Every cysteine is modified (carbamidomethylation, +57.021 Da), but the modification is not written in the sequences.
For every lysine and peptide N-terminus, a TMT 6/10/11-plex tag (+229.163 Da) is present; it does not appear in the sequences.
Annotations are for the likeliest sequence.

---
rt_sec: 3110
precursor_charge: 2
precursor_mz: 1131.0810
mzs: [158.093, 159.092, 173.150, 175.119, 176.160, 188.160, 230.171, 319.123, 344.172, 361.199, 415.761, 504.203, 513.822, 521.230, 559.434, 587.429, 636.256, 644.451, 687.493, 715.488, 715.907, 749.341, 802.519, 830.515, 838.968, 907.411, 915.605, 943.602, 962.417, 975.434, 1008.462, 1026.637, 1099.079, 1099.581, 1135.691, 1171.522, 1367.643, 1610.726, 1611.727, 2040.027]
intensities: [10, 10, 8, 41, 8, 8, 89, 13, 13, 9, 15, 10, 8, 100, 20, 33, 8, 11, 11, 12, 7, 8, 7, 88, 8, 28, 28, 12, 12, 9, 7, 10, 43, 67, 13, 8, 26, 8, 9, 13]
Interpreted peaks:
158.09  y_1-NH3
159.09  immonium W
175.12  y_1
230.17  tag ion
344.17  y_2-NH3
361.20  y_2
504.20  y_3-NH3
521.23  y_3
559.43  a_1
587.43  b_1
636.26  y_4
644.45  b_2
687.49  a_3
715.49  b_3
749.34  y_5
802.52  a_4
830.52  b_4
907.41  y_7
915.61  a_5
943.60  b_5
1008.46  y_8
1026.64  b_6-CH4SO
1099.08  prec-CH4SO^2+
1099.58  prec-CH4SO^2+ isotope
1171.52  y_9
1367.64  y_11-CH4SO
1610.73  y_14-CH4SO
1611.73  y_14-CH4SO isotope
Suggested sequence: KGADIM(+15.99)YTGTLDCWR 99%
Modifications: oxidation on M6 | Precursor error: +3.9 ppm | Source protein: ADP/ATP translocase 1 (Slc25a4, P48962) | Location: 245-259 | Observed mass: 2260.147 Da | Order not fixed by the main ion series: G9-T10

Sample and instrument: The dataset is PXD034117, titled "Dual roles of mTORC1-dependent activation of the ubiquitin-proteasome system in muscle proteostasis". Organism: Mus musculus. Sample details: material: skeletal muscle. Enzyme: trypsin. The peptides were measured on Q Exactive HF.